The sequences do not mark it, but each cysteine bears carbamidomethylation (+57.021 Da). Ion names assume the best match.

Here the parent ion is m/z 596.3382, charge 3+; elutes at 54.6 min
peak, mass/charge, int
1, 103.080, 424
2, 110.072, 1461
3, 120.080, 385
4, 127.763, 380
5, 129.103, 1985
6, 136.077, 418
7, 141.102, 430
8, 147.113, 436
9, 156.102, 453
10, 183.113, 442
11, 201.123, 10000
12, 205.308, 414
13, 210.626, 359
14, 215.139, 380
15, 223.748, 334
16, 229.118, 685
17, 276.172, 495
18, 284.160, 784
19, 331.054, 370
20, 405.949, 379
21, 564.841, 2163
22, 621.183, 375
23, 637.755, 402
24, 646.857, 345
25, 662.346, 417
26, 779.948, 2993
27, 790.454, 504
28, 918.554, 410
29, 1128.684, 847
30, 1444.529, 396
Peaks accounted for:
mz,ion
147.113,y_1 +K
662.346,y_5
790.454,y_6 +K
918.554,y_7 +K
1128.684,y_9 +PL
564.841,y_9^2
779.948,y_13^2
229.118,b_2 +DI
129.103,y_1-H2O
201.123,a_2
215.139,internal TL
First choice: DISTLEPLKKLECLK
Probability correct: 90%
Next best: none in contention
Modifications: only the fixed ones
Formula: C79H139N19O25S
Monoisotopic mass: 1785.9910 Da
Share of listed intensity explained: 70%
Observed mass: 1785.993 Da
Residues whose order the peaks leave open: D1-I2, S3-E6, P7-L8, L11-L14

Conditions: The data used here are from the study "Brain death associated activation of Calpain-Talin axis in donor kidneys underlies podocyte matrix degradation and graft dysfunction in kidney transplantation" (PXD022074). This one is from Homo sapiens. The study asks whether proteolytic degradation of podocyte cytoskeletal proteins in kidneys donated after brain death relates to post-transplant graft dysfunction. Pooled donor kidney biopsies from suboptimal and good outcome groups were separated by SDS-PAGE, and gel lanes were cut into slices for protein topography and migration analysis (PROTOMAP). Each pool was run in two aliquot lanes. Experimental condition: run type: fraction series; material: kidney cortex biopsy, pooled; fraction: gel slice 17. The peptides come from proteins digested with trypsin. Note that the instrument was Q Exactive HF.